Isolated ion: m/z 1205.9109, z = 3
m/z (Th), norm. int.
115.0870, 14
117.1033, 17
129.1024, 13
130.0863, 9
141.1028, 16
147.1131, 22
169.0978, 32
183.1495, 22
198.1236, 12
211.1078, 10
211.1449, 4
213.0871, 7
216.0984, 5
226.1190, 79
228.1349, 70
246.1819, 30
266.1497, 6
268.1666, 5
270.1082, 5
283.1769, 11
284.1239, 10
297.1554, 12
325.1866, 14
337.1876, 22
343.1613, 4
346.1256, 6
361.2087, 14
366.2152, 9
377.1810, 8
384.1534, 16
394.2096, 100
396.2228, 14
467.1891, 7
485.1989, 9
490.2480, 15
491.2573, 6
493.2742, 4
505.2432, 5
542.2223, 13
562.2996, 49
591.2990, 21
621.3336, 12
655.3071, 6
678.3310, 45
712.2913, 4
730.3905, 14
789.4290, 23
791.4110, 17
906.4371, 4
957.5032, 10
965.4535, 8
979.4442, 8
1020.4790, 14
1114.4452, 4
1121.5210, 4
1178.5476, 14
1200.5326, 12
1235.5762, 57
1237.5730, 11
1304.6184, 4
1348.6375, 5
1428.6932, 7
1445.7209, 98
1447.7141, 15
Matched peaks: 394.2096 [internal QPAP] | 1445.7209 [y14] | 226.1190 [internal QP] | 228.1349 [b2] | 1235.5762 [y12] | 562.2996 [internal PAPQPA] | 678.3310 [y6] | 169.0978 [internal PA] | 246.1819 [y2] | 789.4290 [b8] | 337.1876 [internal PAPA] | 183.1495 [internal PL-CO] | 147.1131 [y1] | 591.2990 [y5] | 791.4110 [y7] | 141.1028 [internal PA-CO] | 384.1534 [internal PDGN] | 490.2480 [y4] | 361.2087 [y3] | 1020.4790 [y9] | 1178.5476 [y11] | 325.1866 [b3] | 396.2228 [b4] | 129.1024 [y1-H2O] | 542.2223 [internal PGESGN] | 621.3336 [b6] | 198.1236 [internal QP-CO] | 297.1554 [internal QPA] | 211.1078 [b2-NH3] | 284.1239 [internal PGE] | 957.5032 [b10] | 130.0863 [y1-NH3] | 485.1989 [internal PDGNT] | 965.4535 [y19^2] | 1428.6932 [y14-NH3] | 213.0871 [internal PD] | 266.1497 [internal PAP] | 491.2573 [internal PAPQP] | 346.1256 [internal TED] | 1348.6375 [y13] | 270.1082 [internal PDG] | 216.0984 [internal NT] | 268.1666 [internal PLG] | 906.4371 [y8] | 493.2742 [b5] | 211.1449 [internal PL] | 1121.5210 [y10] | 343.1613 [internal NDL]
Possible identities:
1) VQPAPQPAPAPGESGNTSPDGNTPLGGTNDLSTEDVK, 99%
Elemental formula: C151H239N43O60; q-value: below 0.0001; Order taken from the database: V1-Q2, P7-A8, P9-A10, P11-S18, P19-T23

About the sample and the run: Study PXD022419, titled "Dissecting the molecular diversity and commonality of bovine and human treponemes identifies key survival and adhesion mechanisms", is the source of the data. Cell pellets lysed in SDS/DTT with heating and sonication, FASP digestion with trypsin, desalted; nanoLC on a 50 cm C18 column with a 90 min gradient; Q Exactive data-dependent top-10 HCD. Sample conditions: material: cell pellet. Digestion was done with trypsin. Instrument: Q Exactive.